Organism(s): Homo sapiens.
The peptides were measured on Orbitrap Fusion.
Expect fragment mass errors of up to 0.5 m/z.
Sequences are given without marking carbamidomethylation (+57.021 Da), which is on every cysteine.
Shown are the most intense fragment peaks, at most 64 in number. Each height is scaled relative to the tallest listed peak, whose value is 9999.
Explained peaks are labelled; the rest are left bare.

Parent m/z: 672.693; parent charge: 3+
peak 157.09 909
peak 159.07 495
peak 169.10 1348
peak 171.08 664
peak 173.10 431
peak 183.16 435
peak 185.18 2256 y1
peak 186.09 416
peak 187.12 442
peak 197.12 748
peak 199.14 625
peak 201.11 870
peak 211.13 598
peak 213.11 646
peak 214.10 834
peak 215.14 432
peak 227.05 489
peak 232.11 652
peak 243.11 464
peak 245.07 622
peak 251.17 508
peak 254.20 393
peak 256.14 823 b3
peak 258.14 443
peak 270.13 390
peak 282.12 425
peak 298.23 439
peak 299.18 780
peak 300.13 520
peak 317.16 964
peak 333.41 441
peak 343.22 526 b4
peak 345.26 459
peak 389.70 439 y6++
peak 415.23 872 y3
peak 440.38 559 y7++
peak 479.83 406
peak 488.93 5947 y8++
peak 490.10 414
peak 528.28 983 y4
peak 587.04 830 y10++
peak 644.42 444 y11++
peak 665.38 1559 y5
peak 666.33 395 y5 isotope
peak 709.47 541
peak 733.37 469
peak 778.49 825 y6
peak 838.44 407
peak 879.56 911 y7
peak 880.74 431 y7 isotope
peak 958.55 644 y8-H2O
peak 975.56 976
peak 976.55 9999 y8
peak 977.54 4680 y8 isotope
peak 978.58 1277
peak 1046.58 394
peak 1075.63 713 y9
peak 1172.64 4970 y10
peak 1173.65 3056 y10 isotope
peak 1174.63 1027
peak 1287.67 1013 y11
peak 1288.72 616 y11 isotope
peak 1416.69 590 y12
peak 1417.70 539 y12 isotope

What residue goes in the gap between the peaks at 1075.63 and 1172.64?
The gap is 97.01, which matches proline (P), residue mass 97.05.

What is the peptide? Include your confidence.
AAISSGIEDPVPTLHLTER[Label:13C(6)15N(4)] [0.99]

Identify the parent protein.
CCR4-NOT transcription complex subunit 3 (CNOT3, O75175), residues 550 to 568.